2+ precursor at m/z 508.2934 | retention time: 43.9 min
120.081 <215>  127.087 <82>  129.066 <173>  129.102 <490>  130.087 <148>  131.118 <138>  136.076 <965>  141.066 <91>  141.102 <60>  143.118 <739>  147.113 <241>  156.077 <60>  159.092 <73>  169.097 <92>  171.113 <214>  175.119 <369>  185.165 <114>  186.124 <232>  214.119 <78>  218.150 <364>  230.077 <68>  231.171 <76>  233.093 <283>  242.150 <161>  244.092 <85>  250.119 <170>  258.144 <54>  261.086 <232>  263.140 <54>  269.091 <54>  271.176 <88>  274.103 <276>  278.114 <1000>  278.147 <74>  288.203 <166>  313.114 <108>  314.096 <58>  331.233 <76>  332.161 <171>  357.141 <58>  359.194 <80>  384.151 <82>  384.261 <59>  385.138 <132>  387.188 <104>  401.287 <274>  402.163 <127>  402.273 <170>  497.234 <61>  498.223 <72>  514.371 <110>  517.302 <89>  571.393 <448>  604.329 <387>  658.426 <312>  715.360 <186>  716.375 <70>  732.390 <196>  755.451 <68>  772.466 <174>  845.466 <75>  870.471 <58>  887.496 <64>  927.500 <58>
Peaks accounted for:
- 147.113: y1
- 218.150: y2
- 331.233: y3
- 402.273: y4
- 517.302: y5
- 604.329: y6
- 732.390: y7
- 845.466: y8
- 171.113: b2
- 129.102: y1-H2O
- 130.087: y1-NH3
- 384.261: y4-H2O
- 715.360: y7-NH3
- 143.118: a2
- 274.103: internal SDA
- 387.188: internal SDAI
- 402.163: internal QSDA
Rank 1: GLLQSDAIAK
How sure: 0.99
Mods: none; Elemental formula: C44H78N12O15; Calculated monoisotopic mass: 1014.5710 Da; Error: +1.3 ppm; Share of listed intensity explained: 34%; Backbone bonds with an ion: 8 of 9; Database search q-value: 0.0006; Measured neutral mass: 1014.572 Da; Order taken from the database: G1-L2

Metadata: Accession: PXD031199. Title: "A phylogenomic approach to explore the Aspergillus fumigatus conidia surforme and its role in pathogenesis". Sample conditions: material: conidial surface peptides (trypsin shaving); medium: potato dextrose agar. Proteolysis was carried out with trypsin. Acquired on Q Exactive HF.